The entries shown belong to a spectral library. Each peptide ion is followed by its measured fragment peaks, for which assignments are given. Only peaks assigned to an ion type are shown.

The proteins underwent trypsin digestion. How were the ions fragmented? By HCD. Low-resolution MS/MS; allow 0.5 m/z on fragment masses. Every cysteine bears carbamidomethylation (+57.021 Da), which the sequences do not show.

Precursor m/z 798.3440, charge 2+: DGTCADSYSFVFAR
136.05 89 imm Y
173.03 145 b2
175.12 266 y1
228.06 115 y2-H2O
246.13 195 y2 or a3
256.07 168 b3-H2O
376.13 111 y3-NH3
393.22 277 y3
416.15 99 b4-H2O
492.22 165 y4
639.35 157 y5
726.37 542 y6
727.35 140 y6 iso1
889.48 275 y7
890.43 145 y7 iso1
976.52 787 y8
977.52 367 y8 iso1
1073.52 78 y9-H2O
1091.56 999 y9
1092.56 446 y9 iso1
1162.52 718 y10
1163.55 285 y10 iso1
1322.56 237 y11
1323.53 148 y11 iso1
Assignment confidence: firm

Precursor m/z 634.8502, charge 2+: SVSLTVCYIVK
129.12 154 y1-H2O
136.11 42 imm Y
147.12 85 y1
159.09 999 a2
187.08 286 b2
246.09 92 y2 or a3
256.10 186 b3-H2O
274.15 122 b3
522.24 93 y4
682.37 225 y5
683.35 55 y5 iso1
781.45 109 y6
882.45 243 y7
883.50 105 y7 iso1
1082.66 233 y9
1083.57 63 y9 iso1
Assignment confidence: firm